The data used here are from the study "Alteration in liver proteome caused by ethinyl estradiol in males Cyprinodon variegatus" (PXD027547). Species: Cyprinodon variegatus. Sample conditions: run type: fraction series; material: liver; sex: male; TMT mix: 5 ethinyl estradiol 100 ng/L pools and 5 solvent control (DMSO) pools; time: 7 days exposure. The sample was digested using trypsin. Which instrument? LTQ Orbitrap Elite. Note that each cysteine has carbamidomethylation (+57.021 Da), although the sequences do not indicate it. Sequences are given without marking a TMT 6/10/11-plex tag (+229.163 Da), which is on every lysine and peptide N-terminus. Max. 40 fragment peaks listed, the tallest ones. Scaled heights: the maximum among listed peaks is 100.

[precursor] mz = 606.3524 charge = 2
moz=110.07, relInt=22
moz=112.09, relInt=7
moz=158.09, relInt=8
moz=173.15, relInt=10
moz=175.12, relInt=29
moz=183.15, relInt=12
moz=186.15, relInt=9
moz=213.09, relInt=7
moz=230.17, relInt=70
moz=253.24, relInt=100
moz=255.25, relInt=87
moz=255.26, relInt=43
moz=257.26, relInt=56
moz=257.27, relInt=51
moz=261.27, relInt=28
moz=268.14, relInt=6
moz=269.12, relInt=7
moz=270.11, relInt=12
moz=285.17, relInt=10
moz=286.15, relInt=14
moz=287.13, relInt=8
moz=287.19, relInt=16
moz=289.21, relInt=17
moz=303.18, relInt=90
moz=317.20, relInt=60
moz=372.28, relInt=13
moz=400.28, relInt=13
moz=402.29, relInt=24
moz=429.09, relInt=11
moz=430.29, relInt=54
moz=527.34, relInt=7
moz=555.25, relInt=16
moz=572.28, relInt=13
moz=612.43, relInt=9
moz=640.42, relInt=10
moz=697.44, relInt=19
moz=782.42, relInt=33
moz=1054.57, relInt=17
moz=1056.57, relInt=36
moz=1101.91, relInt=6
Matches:
1) SLPIGPDQR - very strong
PTMs: only the fixed ones; Theoretical neutral mass: 1210.6873 Da; Matched intensity: 48%; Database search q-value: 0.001; From protein: Syntaxin-7 (A0A3Q2EGS2); Protein's organism: Cyprinodon variegatus; Order taken from the database: P6-D7
Peak identities: 175.12 y1, 303.18 y2, 572.28 y5, 782.42 y7, 317.20 b1, 430.29 b2, 527.34 b3, 640.42 b4, 697.44 b5, 158.09 y1-NH3, 285.17 y2-H2O, 286.15 y2-NH3, 555.25 y5-NH3, 289.21 a1, 402.29 a2, 612.43 a4, 270.11 internal-GPD, 112.09 imm. R-NH3, 230.17 cleaved tag